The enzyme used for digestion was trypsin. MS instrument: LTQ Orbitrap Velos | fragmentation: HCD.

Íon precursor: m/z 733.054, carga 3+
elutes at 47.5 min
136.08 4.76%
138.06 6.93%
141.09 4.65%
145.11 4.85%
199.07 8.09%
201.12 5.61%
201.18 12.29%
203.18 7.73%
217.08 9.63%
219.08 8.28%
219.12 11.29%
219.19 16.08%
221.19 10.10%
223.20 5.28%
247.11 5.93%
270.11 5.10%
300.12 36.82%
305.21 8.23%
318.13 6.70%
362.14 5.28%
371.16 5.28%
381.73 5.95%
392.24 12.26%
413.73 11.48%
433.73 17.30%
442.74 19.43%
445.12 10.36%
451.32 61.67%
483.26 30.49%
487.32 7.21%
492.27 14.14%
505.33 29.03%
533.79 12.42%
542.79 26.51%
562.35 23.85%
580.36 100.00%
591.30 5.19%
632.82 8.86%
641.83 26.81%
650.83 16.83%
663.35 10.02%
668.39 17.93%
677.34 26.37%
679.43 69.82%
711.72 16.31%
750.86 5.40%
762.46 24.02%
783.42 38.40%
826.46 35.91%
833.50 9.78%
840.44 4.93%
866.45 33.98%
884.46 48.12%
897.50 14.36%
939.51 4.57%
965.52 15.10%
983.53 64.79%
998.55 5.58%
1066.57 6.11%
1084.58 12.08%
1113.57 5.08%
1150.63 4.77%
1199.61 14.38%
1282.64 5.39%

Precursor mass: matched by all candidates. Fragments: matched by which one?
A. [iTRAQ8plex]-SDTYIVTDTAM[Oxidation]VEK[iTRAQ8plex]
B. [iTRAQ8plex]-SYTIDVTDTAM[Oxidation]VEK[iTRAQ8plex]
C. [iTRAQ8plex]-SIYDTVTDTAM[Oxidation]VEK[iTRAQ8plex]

Answer: C, [iTRAQ8plex]-SIYDTVTDTAM[Oxidation]VEK[iTRAQ8plex].

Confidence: 0.99
Ion assignments:
136.08  immonium Y
199.07  int DT-H2O
201.12  int TV
217.08  int DT
219.08  int AM[Oxidation]
219.12  int M[Oxidation]V-CO
247.11  int M[Oxidation]V
300.12  int TDT-H2O
305.21  cleaved tag
318.13  int TDT
381.73  y4-CH4SO(2+)
392.24  b1
413.73  y4(2+)
451.32  y1
487.32  b2-H2O
505.33  b2
562.35  y2-H2O
580.36  y2
668.39  b3
679.43  y3
711.72  parent-CH4SO(3+)
762.46  y4-CH4SO
783.42  b4
826.46  y4
833.50  y5-CH4SO
866.45  b5-H2O
884.46  b5
897.50  y5
965.52  b6-H2O
983.53  b6
998.55  y6
1066.57  b7-H2O
1084.58  b7
1113.57  y7
1150.63  y8-CH4SO
1199.61  b8
1282.64  b9-H2O